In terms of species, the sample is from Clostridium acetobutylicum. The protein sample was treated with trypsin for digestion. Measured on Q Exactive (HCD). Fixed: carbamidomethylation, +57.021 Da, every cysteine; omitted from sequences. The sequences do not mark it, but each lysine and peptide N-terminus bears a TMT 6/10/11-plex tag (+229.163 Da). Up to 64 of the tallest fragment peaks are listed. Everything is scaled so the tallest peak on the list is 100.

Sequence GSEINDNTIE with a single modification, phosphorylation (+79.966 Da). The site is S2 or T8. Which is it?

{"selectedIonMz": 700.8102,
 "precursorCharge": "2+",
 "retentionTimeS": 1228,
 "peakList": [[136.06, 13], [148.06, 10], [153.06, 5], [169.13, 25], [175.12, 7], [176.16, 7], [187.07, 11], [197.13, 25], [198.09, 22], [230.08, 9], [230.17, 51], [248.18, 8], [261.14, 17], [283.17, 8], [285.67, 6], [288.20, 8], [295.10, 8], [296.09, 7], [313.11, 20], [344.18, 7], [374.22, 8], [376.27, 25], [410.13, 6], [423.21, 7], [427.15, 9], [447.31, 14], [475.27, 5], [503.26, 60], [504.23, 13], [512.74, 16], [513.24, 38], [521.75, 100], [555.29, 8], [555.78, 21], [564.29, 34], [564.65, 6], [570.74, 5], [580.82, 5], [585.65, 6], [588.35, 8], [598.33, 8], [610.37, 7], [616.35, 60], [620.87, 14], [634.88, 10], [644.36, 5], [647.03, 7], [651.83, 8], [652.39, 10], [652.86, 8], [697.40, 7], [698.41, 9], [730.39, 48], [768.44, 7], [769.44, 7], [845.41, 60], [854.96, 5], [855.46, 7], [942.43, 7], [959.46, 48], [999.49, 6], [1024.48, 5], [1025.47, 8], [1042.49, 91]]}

Site: T8. Peptide: GSEINDNT(+79.97)IE. T8 fits b3 at 503.26, b4 at 616.35 and b6 at 845.41; the alternative, S2, fails to.

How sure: confident, 99%
Fragment ions:
mz,ion
1042.49,b8-H3PO4
616.35,b4
503.26,b3
845.41,b6
230.17,tag ion
959.46,b7
730.39,b5
261.14,y2
148.06,y1
598.33,b4-H2O
374.22,b2
588.35,a4
344.18,y3-H3PO4
942.43,b7-NH3
475.27,a3